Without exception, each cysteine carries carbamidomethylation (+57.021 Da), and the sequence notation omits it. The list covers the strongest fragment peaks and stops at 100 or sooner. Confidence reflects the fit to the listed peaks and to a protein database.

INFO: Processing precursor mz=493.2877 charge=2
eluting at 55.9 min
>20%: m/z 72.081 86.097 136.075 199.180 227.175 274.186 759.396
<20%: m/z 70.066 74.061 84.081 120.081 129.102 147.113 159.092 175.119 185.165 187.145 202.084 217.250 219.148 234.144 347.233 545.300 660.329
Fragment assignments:
mz,ion
175.119,y1 +R
274.186,y2 +V
545.300,y5 +GVD
660.329,y6 +D
759.396,y7 +V
227.175,b2 +IL
199.180,a2
72.081,imm. V
86.097,imm. L/I
Proposed peptides:
- ILVDGVDVR | near certain
Calculated mass: 984.5604 Da; Precursor error: +0.5 ppm; Share of listed intensity explained: 70%; From protein: ABC transporter ATP-binding protein (IGS65_003645, A0AAX1K576); Protein's organism: Streptococcus mutans; Order not shown by the fragments: G5-D7

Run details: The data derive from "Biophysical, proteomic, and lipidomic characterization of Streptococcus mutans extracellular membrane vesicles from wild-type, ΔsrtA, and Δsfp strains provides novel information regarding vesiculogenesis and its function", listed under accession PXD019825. Sample source (organism): Streptococcus mutans serotype C. The sample: material: cytoplasmic membrane; medium: Terleckyj defined medium; genotype: sfp deletion. The protease used was trypsin. Mass spectrometer: Q Exactive HF.